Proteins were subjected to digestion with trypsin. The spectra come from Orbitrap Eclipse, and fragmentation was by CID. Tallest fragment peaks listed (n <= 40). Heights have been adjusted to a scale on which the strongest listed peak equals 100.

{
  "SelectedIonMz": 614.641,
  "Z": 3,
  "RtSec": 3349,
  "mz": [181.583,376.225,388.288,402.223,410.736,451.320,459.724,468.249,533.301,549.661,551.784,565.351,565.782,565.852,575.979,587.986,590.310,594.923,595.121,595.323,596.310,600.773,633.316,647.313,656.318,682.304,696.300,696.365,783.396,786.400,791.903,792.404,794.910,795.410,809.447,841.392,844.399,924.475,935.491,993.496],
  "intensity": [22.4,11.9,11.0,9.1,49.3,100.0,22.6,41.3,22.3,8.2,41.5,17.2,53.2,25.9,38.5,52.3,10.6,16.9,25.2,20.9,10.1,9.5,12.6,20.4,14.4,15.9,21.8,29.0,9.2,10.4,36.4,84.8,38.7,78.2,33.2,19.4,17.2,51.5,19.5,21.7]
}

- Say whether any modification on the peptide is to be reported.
  Yes. What should be reported: a TMTpro tag on the N-terminus, phosphorylation on S6 and a TMTpro tag on K9.

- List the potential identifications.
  {"[TMTpro]-NNYIDS[Phospho]HYK[TMTpro]": "very high, 99%"}

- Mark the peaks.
  y1 (451.320); y3²⁺ (376.225); y4²⁺ (459.724); b2 (533.301); b3 (696.365); b4 (809.447); b5 (924.475); b8²⁺ (696.300); y4-H3PO4²⁺ (410.736); y5-H3PO4 (935.491); y5-H3PO4²⁺ (468.249); b6-H3PO4 (993.496); b7-H3PO4²⁺ (565.782); b8-H3PO4²⁺ (647.313)

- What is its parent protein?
  Uncharacterized protein (PF3D7_1207000, Q8I5X5), residues 556 to 564.

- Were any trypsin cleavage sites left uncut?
  Missed cleavages: none.

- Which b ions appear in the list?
  b2, b3, b4, b5 and b8.